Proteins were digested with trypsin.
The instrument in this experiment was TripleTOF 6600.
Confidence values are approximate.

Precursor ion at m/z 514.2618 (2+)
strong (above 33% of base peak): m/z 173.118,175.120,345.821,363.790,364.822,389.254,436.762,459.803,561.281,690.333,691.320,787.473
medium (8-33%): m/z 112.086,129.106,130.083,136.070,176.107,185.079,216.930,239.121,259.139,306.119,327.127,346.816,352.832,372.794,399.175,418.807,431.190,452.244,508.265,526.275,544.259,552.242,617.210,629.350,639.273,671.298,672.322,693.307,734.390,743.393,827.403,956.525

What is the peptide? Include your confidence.
SLHEGDITR - almost certain, 98%

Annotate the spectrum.
y1+ = 175.120; y2-NH3+ = 259.139; y3+ = 389.254; b6+ = 639.273; y6-H2O+ = 672.322; y6+ = 690.333; y7+ = 827.403